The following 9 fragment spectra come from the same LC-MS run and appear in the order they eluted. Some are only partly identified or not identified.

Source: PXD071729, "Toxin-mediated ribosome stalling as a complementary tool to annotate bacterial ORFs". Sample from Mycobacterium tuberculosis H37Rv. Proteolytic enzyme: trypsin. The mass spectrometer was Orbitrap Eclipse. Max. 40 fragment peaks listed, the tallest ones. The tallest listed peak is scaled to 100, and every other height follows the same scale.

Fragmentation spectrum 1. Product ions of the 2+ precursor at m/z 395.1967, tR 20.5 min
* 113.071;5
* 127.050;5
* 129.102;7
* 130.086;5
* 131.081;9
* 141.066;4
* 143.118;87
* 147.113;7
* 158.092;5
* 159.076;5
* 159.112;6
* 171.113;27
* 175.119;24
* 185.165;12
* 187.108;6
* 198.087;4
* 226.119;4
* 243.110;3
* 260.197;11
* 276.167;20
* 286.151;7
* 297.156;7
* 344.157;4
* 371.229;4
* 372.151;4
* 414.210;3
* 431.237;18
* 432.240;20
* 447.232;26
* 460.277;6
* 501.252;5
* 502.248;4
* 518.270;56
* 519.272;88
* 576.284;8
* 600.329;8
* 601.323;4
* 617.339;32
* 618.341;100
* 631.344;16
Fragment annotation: 158.092 -> y1-NH3, 175.119 -> y1, 286.151 -> y2-NH3, 447.232 -> y4, 617.339 -> y6
Suggested sequence: GDGLGSQR
Posterior probability: 0.90
Other contenders: nothing close
Monoisotopic mass: 788.3777 Da | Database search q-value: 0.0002 | Protein: Deoxyguanosinetriphosphate triphosphohydrolase-like protein (dgt, P9WNY7) | Order taken from the database: G1-D2, G3-L4, G5-Q7

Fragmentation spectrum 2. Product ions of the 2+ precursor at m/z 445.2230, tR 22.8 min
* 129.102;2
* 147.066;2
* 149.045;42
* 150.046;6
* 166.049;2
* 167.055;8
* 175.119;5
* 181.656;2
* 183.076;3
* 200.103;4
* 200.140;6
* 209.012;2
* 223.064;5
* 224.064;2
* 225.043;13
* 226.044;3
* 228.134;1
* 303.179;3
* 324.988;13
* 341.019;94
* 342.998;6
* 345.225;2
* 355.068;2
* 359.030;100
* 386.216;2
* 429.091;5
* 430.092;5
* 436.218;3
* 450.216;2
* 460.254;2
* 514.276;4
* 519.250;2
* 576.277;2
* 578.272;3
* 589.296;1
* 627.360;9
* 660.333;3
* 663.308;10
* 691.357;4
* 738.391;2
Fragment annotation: 175.119 -> y1, 345.225 -> y3, 436.218 -> precursor-H2O²⁺, 460.254 -> y4, 589.296 -> y5, 660.333 -> y6
Suggested sequence: QTAEDAVR
Posterior probability: 0.90
Other contenders: nothing close
Monoisotopic mass: 888.4301 Da | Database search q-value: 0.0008 | Protein: Nicotinamidase/pyrazinamidase (pncA, I6XD65) | Order taken from the database: Q1-T2, A6-V7

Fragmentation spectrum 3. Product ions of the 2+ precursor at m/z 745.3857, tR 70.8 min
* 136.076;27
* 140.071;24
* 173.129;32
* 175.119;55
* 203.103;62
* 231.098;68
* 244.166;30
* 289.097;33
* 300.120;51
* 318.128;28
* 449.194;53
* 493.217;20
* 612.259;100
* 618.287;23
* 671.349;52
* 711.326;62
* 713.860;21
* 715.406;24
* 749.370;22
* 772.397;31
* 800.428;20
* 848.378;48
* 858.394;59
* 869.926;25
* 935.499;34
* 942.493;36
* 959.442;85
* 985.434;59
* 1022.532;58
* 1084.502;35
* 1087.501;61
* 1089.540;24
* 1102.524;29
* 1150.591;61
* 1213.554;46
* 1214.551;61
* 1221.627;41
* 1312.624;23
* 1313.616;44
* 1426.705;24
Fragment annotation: 175.119 -> y1, 244.166 -> a3, 671.349 -> y6, 772.397 -> y7, 942.493 -> y9
Suggested sequence: LASEFGLTPAAEQR
Posterior probability: 0.90
Other contenders: nothing close
Monoisotopic mass: 1488.7573 Da | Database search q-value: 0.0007 | Protein: Probable PhiRv1 phage protein (Rv1578c, O06612) | Order taken from the database: L1-F5, G6-L7, P9-Q13
Apparently also in the isolation window: TESLGM(+15.99)TALVEVHTEQEADR (3+), giving 231.098 -> b2, 318.128 -> b3, 618.287 -> y5, 848.378 -> y7, 985.434 -> y8, 1084.502 -> y9

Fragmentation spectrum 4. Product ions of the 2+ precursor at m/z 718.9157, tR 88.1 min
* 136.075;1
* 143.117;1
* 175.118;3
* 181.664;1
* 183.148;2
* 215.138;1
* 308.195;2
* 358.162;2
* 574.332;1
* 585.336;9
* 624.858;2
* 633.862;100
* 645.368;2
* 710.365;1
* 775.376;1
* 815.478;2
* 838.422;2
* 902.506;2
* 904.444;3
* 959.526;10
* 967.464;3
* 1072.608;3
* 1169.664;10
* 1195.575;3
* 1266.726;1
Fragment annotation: 143.117 -> a2, 175.118 -> y1, 308.195 -> int LPP, 574.332 -> y6, 585.336 -> y13²⁺, 624.858 -> y14-H2O²⁺, 633.862 -> y14²⁺, 645.368 -> y7, 815.478 -> y9, 902.506 -> y10, 959.526 -> y11, 1072.608 -> y12, 1169.664 -> y13, 1266.726 -> y14
Suggested sequence: GLPPIGSGLAAGTGIR
Posterior probability: 0.99
Other contenders: nothing close
Monoisotopic mass: 1435.8147 Da | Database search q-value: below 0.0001 | Protein: Possible alanine rich transferase (Rv2739c, O33282) | Order taken from the database: G1-L2, G8-L9, A11-I15

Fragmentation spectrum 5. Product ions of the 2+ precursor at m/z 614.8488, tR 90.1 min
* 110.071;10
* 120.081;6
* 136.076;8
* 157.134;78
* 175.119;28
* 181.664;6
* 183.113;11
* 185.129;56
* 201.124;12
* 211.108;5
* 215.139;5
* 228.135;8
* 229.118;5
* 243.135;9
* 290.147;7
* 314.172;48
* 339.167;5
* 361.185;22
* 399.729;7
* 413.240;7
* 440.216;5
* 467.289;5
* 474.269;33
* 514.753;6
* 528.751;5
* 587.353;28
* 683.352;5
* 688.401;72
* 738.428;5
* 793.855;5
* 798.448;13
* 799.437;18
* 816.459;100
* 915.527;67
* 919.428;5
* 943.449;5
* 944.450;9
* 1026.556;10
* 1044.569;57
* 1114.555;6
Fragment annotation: 157.134 -> a2, 175.119 -> y1, 185.129 -> b2, 201.124 -> int EV-CO, 211.108 -> int EV-H2O, 215.139 -> int TL, 228.135 -> int VQ, 229.118 -> int EV, 243.135 -> int LE, 290.147 -> y2, 314.172 -> b3, 361.185 -> y3, 399.729 -> y7-H2O²⁺, 413.240 -> b4, 474.269 -> y4, 587.353 -> y5, 688.401 -> y6, 798.448 -> y7-H2O, 799.437 -> y7-NH3, 816.459 -> y7, 915.527 -> y8, 1026.556 -> y9-H2O, 1044.569 -> y9
Suggested sequence: ALEVQTLLADR
Posterior probability: 0.99
Other contenders: nothing close
Monoisotopic mass: 1227.6823 Da | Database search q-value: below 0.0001 | Protein: Ribonuclease VapC2 (vapC2, P9WFB9) | Order taken from the database: A1-L2

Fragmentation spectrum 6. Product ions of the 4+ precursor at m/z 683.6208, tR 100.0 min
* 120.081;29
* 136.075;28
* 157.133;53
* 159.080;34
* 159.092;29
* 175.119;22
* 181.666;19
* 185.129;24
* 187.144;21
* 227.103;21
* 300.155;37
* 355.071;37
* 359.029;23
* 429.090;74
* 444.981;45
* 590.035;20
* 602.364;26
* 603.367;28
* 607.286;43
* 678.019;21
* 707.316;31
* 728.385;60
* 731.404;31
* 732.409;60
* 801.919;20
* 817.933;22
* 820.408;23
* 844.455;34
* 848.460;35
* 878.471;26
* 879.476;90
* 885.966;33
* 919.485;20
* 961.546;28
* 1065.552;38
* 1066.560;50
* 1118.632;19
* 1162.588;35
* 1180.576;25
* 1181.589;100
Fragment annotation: 120.081 -> imm F, 136.075 -> imm Y, 187.144 -> a2, 728.385 -> y15²⁺, 801.919 -> y16²⁺, 848.460 -> b8, 885.966 -> y18²⁺, 961.546 -> b9
Suggested sequence: TLNTHPALLPAFPGTHGVADALAYGVK
Posterior probability: 0.60
Other contenders: something else, 0.40
Apparently also in the isolation window: ALDWFEVQSIR (2+), giving 175.119 -> y1, 185.129 -> b2, 300.155 -> b3, 602.364 -> y5, 731.404 -> y6, 878.471 -> y7

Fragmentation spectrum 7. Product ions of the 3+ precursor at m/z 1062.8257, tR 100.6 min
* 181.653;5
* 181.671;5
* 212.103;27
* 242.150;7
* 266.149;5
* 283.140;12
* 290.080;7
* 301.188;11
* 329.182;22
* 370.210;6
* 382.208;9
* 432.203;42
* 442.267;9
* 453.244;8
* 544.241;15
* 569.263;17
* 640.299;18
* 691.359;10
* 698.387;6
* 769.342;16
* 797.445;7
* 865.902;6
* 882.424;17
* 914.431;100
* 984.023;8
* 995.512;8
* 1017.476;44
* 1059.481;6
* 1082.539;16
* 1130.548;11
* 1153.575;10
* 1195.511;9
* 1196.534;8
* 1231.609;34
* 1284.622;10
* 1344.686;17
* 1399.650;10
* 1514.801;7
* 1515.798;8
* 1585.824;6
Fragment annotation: 212.103 -> b3-H2O, 242.150 -> int LQ, 266.149 -> int PPA, 290.080 -> int EC(+57.02), 301.188 -> a4, 329.182 -> b4, 370.210 -> int LQQ, 432.203 -> y3, 442.267 -> b5, 544.241 -> int PPAYD, 569.263 -> y4, 640.299 -> y5, 698.387 -> b7, 769.342 -> y6, 797.445 -> b8, 865.902 -> y15²⁺, 882.424 -> y7, 914.431 -> y16²⁺, 995.512 -> y8, 1082.539 -> y9, 1153.575 -> y10, 1195.511 -> y21²⁺, 1284.622 -> y11, 1399.650 -> y12
Suggested sequence: ASAVLQQVSGEC(+57.02)EPPAYDMASLLEAHPC(+57.02)R
Posterior probability: 0.99
Other contenders: nothing close
Monoisotopic mass: 3185.4580 Da | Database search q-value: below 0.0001 | Protein: Phthioceranic/hydroxyphthioceranic acid synthase (pks2, P9WQE9) | Order taken from the database: A1-V4, S9-E13, P15-Y17, P27-R29
Apparently also in the isolation window: ASPGQVAGLITLPNDAFGGSPR (2+), giving 1017.476 -> y10, 1231.609 -> y12, 1344.686 -> y13, 1514.801 -> y15

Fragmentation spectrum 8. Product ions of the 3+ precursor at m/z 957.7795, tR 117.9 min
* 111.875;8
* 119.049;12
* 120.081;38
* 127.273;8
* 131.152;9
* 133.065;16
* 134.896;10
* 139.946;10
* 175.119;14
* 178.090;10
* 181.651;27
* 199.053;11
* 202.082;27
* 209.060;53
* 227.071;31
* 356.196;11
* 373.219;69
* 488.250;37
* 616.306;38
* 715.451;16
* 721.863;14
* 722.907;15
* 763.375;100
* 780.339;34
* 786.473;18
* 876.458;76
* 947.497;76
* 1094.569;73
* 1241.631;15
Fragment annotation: 120.081 -> imm F, 175.119 -> y1, 202.082 -> b2, 356.196 -> y3-NH3, 373.219 -> y3, 488.250 -> y4, 616.306 -> y5, 763.375 -> y6, 780.339 -> b14²⁺, 876.458 -> y7, 947.497 -> y8, 1094.569 -> y9, 1241.631 -> y10
Suggested sequence: SNVDDVQAHYDLSDAFFALFQDPTR
Posterior probability: 0.90
Other contenders: nothing close
Monoisotopic mass: 2870.3148 Da | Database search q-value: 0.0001 | Protein: Methoxy mycolic acid synthase MmaA3 (mmaA3, P0CH91) | Order taken from the database: S1-N2, V3-D14, P23-T24

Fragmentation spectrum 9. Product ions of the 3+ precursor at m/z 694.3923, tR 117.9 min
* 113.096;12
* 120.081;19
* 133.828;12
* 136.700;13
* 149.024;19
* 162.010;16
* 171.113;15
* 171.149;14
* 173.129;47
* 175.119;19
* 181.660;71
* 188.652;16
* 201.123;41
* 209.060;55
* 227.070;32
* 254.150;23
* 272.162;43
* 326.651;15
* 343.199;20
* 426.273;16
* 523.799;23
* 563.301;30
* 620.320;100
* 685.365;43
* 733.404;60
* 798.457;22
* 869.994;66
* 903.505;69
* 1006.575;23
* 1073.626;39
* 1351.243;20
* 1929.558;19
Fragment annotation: 171.113 -> int VA, 173.129 -> a2, 175.119 -> y1, 201.123 -> b2, 254.150 -> b3-H2O, 272.162 -> b3, 343.199 -> b4, 563.301 -> y5, 620.320 -> y6, 733.404 -> y7, 869.994 -> y17²⁺, 903.505 -> y9, 1073.626 -> y11
Suggested sequence: TVAAPPVC(+57.02)VLGLGLIGGSIMR
Posterior probability: 0.90
Other contenders: nothing close
Monoisotopic mass: 2080.1537 Da | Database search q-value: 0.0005 | Protein: Prephenate dehydrogenase (tyrA, O69721) | Order taken from the database: T1-V2, P5-L10, G11-L12, G13-L14, G17-M20